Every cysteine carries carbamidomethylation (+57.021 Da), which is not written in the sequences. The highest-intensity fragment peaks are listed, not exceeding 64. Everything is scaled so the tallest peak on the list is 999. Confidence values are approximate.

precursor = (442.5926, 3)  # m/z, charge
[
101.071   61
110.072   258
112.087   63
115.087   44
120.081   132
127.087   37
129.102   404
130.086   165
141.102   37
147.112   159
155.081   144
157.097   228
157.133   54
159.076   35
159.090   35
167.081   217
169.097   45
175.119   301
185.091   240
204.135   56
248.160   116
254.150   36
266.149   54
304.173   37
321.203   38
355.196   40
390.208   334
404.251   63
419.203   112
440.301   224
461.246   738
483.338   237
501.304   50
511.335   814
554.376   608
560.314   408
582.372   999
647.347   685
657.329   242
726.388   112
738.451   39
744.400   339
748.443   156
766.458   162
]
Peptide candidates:
* RLVAAAPSVASQR (confidence 0.99)
Chemical formula: C56H100N20O17
Theoretical neutral mass: 1324.7575 Da
Precursor mass error: -1.2 ppm
Backbone bonds with an ion: 8 of 12
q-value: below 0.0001
Measured neutral mass: 1324.756 Da
Interpreted peaks: 101.071 immonium Q, 112.087 immonium R-NH3, 127.087 b2-NH3++, 141.102 internal AP-CO, 157.097 internal PS-CO, 159.076 internal AS, 167.081 internal PS-H2O, 169.097 internal AP, 175.119 y1, 185.091 internal PS, 355.196 internal APSV, 390.208 y3, 440.301 b4, 461.246 y4, 483.338 a5, 511.335 b5, 554.376 a6, 560.314 y5, 582.372 b6, 647.347 y6, 726.388 y7-H2O, 744.400 y7, 748.443 b8-H2O, 766.458 b8

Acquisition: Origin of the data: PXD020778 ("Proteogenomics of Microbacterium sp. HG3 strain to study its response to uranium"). Sample species: Microbacterium sp. Sample details: strain: HG3. The proteins had been digested by trypsin. Data were collected on Q Exactive HF.